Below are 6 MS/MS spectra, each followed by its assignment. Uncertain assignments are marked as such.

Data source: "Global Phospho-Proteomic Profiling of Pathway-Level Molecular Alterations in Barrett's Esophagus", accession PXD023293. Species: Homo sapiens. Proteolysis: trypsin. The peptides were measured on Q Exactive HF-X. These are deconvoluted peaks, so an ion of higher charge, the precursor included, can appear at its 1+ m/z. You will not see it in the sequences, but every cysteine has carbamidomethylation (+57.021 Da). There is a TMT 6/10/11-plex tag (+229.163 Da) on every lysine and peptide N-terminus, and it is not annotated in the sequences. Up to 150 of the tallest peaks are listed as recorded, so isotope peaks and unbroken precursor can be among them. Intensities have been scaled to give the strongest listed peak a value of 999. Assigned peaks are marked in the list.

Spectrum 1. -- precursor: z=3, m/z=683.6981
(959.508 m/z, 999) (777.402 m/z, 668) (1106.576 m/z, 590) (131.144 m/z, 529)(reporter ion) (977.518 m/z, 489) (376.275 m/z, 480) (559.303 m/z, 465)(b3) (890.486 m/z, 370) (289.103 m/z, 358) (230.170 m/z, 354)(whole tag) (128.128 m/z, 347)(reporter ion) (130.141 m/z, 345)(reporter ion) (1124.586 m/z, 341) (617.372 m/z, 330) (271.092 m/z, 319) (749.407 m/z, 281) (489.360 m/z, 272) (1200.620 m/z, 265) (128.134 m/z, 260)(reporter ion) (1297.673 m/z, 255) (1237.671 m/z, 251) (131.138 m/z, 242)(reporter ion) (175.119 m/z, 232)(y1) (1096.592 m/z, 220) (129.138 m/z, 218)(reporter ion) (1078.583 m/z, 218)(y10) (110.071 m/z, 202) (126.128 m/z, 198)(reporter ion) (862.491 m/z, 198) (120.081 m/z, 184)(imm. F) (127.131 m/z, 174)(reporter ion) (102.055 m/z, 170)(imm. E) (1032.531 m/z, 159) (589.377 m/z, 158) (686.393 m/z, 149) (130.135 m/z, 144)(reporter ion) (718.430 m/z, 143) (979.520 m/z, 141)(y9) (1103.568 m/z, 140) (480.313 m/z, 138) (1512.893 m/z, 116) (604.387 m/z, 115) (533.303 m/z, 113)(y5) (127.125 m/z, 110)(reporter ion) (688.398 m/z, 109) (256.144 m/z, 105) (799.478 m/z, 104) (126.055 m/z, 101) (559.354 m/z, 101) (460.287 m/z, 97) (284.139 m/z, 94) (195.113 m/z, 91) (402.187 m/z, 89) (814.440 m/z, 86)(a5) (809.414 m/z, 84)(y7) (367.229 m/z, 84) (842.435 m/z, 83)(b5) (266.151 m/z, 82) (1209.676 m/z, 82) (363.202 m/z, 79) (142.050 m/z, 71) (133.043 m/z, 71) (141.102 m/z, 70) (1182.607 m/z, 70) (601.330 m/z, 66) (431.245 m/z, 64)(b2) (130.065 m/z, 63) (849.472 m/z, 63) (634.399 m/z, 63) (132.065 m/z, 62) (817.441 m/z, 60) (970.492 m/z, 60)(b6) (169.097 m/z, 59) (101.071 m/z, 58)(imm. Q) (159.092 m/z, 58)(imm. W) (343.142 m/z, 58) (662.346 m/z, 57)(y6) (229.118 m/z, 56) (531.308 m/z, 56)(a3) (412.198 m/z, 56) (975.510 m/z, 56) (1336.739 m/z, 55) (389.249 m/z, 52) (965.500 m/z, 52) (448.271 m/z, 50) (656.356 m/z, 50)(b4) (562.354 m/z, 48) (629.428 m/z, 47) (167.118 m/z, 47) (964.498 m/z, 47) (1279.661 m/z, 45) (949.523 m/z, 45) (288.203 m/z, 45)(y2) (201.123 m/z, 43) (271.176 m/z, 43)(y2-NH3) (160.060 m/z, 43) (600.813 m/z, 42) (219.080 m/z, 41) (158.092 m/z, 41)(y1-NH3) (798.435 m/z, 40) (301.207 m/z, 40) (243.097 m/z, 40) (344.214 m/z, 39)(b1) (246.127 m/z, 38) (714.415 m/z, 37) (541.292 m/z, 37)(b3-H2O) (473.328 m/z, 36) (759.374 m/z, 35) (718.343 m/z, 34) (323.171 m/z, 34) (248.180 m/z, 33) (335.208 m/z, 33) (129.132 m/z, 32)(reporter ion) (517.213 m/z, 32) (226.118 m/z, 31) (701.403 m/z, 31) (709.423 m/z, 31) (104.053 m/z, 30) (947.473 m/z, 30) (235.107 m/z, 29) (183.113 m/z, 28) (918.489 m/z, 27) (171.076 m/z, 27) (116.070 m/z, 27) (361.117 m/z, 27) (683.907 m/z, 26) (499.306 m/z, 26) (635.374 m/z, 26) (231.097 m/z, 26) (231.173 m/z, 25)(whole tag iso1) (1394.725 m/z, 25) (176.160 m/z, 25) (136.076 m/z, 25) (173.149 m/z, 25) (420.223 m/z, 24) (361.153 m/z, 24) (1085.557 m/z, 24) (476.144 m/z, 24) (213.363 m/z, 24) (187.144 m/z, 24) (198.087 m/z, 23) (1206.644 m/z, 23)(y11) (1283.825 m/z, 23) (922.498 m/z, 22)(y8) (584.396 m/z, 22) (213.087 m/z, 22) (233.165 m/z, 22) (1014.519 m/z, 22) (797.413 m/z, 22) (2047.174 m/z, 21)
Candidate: NSQPWQVGLFEGTSLR at M+1, probability 0.90
Mods: only the fixed ones; Cleavages seen: 13 of 15; Residues whose order the peaks leave open: G12-S14

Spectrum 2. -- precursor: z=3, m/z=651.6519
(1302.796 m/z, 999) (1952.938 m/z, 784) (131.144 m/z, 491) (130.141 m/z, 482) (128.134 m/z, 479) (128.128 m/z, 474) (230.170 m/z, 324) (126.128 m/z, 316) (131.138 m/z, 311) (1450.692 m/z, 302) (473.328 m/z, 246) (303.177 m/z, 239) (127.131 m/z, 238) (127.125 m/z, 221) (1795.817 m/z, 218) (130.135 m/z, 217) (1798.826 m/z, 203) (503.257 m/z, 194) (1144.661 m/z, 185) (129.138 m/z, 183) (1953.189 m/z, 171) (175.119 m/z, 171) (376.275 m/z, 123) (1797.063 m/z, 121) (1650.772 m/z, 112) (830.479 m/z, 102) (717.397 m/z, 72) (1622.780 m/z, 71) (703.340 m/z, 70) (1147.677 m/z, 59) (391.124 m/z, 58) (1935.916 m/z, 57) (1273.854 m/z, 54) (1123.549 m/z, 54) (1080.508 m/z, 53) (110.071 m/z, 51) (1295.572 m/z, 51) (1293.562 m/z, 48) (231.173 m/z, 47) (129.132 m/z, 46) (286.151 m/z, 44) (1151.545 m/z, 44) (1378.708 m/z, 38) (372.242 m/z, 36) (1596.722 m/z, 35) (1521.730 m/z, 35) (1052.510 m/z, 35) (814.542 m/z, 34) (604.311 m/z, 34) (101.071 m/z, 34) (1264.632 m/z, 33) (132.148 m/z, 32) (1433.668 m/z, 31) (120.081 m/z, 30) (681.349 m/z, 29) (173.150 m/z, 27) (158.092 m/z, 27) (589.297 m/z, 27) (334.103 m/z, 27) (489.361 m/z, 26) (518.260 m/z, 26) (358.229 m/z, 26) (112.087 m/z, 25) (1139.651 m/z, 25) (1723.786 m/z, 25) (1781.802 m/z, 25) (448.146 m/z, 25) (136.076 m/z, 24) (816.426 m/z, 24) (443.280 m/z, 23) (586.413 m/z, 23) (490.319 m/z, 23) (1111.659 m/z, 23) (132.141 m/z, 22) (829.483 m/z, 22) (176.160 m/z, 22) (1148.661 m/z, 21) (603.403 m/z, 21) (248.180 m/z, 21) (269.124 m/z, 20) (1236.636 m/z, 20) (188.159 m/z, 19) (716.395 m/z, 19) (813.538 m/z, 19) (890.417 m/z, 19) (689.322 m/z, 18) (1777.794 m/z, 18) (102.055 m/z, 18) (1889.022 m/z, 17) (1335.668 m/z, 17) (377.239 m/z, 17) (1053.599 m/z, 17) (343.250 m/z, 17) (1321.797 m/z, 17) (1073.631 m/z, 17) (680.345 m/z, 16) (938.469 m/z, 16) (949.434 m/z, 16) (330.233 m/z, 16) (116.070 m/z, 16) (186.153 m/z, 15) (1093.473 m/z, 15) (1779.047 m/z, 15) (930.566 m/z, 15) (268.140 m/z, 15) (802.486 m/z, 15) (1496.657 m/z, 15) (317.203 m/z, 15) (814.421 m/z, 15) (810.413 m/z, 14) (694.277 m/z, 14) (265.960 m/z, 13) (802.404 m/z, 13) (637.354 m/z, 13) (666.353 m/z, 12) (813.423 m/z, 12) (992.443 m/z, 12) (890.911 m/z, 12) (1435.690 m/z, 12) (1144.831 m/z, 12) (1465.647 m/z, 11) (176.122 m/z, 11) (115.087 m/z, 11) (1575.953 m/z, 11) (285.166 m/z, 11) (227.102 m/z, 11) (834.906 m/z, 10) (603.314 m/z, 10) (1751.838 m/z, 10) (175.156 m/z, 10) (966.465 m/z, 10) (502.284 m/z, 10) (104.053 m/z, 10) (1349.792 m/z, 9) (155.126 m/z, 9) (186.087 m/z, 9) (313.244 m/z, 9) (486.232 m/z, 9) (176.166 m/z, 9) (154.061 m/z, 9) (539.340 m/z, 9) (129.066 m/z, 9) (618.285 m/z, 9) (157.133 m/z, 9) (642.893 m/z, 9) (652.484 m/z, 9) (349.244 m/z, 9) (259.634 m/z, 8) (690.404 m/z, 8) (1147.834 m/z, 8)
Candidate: no peptide assigned

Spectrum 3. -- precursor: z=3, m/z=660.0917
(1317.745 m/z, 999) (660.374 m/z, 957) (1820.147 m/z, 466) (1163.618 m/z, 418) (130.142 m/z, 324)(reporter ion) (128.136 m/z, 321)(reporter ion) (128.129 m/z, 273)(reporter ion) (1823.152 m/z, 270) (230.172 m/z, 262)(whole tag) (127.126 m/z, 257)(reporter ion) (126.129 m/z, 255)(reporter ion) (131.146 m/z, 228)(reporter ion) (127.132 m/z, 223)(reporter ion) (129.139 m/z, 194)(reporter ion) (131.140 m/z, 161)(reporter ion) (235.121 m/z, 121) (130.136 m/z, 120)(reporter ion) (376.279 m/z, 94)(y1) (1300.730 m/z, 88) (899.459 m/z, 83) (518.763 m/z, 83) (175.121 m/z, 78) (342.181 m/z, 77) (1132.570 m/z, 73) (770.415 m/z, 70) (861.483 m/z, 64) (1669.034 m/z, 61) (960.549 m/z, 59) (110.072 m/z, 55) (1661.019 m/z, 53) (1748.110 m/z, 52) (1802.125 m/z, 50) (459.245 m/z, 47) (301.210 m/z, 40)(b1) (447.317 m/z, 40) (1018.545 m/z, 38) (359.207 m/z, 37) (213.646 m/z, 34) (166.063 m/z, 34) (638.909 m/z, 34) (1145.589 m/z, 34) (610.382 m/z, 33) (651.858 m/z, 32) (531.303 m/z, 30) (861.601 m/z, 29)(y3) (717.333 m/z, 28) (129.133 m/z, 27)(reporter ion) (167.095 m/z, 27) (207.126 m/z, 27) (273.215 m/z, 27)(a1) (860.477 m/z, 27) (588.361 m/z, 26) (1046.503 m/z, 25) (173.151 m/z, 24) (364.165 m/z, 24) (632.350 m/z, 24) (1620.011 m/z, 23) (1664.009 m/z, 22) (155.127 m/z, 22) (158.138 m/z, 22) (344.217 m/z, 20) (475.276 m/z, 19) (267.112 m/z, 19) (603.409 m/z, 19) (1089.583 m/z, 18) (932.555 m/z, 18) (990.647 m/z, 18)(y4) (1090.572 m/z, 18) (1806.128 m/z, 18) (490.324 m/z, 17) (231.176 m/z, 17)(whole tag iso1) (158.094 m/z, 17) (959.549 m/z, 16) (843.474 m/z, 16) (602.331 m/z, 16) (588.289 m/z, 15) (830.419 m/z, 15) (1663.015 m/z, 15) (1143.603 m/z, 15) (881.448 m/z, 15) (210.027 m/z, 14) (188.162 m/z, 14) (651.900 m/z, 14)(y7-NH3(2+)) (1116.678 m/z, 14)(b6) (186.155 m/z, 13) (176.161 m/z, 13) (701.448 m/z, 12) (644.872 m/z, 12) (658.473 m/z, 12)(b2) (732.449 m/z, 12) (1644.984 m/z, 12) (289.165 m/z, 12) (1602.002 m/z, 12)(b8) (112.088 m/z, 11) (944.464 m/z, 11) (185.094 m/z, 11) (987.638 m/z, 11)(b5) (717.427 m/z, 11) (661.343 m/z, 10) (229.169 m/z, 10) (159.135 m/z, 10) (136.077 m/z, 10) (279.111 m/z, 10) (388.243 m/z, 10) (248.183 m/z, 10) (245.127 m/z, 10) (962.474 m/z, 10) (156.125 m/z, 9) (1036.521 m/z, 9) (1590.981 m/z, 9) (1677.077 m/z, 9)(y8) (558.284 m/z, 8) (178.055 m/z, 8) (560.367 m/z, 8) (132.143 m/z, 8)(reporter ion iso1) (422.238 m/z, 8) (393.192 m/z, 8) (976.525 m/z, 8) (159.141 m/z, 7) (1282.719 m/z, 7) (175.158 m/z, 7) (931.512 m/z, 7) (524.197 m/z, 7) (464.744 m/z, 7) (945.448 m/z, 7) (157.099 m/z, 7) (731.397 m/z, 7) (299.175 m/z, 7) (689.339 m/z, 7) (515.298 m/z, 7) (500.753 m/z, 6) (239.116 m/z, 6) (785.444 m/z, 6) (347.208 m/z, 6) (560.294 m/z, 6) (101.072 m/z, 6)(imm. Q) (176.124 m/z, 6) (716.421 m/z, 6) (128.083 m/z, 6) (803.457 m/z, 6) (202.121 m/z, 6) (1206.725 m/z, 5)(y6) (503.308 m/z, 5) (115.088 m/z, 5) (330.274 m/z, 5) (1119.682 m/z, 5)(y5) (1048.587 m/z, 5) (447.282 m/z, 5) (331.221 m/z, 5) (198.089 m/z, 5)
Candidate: AKLSEEQKK at M+1, probability 0.45

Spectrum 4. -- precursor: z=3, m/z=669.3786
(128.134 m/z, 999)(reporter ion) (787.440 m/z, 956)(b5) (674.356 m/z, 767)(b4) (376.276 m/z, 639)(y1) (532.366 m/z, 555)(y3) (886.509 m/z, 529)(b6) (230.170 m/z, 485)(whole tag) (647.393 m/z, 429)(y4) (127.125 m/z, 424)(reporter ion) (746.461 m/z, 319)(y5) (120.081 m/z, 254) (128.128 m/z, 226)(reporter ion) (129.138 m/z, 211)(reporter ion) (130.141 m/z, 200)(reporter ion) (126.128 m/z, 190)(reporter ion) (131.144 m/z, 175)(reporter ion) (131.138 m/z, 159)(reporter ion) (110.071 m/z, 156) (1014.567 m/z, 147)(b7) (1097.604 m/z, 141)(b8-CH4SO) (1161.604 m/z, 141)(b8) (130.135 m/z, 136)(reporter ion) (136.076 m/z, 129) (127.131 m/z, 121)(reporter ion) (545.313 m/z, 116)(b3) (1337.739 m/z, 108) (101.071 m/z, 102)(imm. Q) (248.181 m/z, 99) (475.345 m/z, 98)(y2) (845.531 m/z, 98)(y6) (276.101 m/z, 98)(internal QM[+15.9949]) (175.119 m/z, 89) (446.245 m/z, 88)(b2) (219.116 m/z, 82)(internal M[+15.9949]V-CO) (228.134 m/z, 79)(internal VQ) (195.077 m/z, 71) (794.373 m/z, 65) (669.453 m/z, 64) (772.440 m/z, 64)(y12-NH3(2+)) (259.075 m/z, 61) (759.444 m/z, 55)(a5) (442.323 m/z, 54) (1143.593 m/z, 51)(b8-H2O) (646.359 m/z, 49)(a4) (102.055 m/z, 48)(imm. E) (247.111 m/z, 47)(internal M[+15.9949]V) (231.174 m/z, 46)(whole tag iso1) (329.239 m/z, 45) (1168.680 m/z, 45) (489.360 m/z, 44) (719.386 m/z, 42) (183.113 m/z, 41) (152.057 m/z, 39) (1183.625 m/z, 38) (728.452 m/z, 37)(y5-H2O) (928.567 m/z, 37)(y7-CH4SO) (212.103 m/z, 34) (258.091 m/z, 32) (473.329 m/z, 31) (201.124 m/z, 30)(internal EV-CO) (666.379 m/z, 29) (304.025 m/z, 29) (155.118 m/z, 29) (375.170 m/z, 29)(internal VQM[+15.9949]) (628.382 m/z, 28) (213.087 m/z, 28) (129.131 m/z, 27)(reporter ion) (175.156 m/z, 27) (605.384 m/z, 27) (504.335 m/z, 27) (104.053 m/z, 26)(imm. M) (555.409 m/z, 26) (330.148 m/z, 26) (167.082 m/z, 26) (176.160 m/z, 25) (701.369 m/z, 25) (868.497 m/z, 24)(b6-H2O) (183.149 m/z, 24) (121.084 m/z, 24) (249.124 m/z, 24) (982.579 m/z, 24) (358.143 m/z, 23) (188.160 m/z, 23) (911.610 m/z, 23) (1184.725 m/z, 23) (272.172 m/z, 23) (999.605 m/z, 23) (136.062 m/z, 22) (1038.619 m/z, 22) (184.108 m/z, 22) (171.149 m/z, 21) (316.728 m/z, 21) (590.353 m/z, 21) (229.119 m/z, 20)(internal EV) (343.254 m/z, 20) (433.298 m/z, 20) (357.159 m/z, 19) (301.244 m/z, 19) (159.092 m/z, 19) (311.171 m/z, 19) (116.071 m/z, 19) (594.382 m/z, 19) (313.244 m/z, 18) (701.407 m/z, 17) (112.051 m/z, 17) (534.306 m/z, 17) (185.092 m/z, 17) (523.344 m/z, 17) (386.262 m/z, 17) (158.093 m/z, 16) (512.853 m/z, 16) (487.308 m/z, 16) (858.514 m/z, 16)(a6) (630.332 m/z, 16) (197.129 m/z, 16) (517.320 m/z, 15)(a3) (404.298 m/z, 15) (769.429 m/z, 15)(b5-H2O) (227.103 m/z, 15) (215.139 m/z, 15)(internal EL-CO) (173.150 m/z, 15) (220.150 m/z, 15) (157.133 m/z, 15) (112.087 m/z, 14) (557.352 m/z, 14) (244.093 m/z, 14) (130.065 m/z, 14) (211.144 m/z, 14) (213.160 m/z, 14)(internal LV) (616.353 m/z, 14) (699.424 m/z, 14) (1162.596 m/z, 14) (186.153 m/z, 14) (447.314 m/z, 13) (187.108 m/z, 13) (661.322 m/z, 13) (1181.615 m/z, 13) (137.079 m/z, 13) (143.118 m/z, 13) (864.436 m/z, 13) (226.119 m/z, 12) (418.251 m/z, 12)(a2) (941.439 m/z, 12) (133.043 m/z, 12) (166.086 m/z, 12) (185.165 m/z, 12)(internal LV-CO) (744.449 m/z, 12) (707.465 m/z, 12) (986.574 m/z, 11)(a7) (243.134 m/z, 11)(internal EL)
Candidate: SEVELVQM[+15.9949]VVDGVK, probability 0.99
Mods: oxidation on M8; Cleavages seen: 12 of 13; Residues whose order the peaks leave open: S1-E2

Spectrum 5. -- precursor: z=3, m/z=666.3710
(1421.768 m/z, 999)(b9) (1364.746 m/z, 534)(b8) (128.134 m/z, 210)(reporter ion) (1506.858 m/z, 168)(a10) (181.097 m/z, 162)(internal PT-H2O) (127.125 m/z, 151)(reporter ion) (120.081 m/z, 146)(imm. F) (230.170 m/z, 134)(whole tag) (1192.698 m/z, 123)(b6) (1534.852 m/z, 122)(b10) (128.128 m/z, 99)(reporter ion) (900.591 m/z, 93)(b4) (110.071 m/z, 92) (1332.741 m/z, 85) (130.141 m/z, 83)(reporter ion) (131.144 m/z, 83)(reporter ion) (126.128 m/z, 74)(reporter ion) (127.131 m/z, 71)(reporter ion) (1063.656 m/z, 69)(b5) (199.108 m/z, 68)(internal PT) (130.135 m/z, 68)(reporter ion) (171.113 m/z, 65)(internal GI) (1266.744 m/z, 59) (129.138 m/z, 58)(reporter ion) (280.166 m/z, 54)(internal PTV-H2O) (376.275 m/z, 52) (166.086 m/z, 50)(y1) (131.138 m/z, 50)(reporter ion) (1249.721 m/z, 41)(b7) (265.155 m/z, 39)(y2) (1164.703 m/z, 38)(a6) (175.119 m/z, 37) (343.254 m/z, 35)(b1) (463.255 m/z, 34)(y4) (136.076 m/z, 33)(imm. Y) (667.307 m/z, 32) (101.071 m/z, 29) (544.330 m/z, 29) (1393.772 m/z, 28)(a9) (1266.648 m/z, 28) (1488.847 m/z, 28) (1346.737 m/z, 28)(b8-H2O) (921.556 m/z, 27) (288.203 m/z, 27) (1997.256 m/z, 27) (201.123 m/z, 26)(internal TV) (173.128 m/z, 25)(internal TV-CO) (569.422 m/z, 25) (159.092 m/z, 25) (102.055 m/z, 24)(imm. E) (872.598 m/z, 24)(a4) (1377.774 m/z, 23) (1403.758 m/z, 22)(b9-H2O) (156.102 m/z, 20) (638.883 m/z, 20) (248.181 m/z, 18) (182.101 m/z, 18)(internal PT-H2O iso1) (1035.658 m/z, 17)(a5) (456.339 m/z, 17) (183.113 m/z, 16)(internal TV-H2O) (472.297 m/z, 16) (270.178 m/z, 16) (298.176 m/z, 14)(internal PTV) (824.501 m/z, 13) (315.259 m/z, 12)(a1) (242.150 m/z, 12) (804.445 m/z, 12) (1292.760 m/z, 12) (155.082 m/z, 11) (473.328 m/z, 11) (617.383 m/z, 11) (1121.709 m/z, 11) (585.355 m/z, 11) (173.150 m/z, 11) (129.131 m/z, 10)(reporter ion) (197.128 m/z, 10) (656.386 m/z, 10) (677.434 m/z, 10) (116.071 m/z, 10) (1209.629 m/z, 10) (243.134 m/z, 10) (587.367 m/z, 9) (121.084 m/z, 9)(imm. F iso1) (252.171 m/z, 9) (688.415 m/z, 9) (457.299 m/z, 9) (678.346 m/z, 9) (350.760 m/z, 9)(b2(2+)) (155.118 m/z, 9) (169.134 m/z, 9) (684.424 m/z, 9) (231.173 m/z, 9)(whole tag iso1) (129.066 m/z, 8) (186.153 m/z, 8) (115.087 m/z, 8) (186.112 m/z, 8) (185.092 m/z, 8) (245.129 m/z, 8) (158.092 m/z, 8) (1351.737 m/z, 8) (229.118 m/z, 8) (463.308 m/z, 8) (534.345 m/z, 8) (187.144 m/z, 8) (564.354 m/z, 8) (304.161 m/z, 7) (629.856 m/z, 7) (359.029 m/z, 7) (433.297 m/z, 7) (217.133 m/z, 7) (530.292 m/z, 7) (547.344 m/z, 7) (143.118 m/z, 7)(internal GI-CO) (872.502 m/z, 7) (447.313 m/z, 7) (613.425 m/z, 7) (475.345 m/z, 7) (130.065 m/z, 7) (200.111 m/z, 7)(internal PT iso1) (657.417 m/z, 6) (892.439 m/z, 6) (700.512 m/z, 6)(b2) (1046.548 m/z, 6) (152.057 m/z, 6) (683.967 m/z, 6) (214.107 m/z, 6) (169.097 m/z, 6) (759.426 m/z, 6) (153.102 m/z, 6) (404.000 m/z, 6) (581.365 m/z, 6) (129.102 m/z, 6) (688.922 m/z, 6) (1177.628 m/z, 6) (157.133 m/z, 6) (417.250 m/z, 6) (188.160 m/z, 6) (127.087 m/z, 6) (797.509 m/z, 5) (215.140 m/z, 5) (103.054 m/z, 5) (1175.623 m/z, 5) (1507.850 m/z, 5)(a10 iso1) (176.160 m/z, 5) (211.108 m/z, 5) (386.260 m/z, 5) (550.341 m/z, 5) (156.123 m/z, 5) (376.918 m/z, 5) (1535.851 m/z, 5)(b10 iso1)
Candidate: IKAEYEGDGIPTVF, probability 0.99
Mods: only the fixed ones; Cleavages seen: 11 of 13; Residues whose order the peaks leave open: A3-E4, P11-T12

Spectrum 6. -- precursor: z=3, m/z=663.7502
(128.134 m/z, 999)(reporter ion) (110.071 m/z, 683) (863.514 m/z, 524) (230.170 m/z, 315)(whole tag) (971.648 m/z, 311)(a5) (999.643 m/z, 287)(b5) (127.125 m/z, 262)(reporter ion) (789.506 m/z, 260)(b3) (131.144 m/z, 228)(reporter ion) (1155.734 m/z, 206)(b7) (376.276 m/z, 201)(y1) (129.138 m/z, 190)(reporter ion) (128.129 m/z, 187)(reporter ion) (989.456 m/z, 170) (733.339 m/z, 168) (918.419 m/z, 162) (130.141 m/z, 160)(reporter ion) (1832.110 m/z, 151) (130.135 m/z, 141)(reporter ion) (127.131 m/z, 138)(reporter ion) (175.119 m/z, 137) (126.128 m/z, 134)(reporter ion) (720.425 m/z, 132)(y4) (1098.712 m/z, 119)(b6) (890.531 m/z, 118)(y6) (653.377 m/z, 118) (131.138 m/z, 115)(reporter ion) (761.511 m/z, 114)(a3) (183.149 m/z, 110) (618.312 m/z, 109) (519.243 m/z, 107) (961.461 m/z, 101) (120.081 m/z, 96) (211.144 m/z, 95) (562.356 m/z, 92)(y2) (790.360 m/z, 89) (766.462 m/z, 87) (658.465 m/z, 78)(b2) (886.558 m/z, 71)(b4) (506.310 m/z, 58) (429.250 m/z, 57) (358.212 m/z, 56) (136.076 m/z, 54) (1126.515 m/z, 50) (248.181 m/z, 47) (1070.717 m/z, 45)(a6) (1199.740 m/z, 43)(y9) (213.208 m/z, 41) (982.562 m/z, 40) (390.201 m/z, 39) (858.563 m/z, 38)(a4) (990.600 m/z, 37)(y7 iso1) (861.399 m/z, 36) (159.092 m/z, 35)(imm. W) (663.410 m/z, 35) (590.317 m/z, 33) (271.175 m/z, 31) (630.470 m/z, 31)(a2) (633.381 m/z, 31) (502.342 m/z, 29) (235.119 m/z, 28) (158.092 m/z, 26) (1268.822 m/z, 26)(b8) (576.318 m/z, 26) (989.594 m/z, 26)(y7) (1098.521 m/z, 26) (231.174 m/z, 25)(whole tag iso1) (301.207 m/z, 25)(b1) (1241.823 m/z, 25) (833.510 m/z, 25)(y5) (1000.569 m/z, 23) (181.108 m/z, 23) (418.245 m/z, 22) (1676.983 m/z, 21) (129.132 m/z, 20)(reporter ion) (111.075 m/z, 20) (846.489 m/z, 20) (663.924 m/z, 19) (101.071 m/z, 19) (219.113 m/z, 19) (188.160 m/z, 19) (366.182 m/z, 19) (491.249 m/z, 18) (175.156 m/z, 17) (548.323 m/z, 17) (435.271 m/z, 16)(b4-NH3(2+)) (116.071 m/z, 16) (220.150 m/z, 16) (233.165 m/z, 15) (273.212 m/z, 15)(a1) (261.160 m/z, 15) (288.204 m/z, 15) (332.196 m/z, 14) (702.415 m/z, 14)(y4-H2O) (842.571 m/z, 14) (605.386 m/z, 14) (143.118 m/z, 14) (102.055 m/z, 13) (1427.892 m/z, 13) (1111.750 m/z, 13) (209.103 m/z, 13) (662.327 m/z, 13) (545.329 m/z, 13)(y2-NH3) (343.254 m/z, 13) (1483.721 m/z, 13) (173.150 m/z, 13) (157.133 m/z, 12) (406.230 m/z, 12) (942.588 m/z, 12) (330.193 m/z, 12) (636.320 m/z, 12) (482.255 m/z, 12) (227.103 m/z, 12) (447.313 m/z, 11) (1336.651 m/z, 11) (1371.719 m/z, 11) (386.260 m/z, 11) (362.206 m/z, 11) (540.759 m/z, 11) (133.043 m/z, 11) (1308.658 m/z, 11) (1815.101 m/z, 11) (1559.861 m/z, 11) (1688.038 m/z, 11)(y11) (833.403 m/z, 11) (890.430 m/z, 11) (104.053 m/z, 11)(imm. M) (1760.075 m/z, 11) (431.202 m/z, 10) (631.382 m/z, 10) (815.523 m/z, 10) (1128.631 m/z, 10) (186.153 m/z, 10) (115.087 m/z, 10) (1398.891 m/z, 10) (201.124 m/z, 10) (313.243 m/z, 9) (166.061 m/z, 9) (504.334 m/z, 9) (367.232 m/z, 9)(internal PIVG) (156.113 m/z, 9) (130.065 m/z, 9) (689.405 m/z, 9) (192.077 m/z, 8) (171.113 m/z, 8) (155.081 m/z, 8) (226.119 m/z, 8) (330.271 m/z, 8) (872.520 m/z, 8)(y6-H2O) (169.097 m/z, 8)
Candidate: AKMPIVGLGTWK at M+1, probability 0.99
Mods: only the fixed ones; Cleavages seen: 10 of 11; Residues whose order the peaks leave open: G9-T10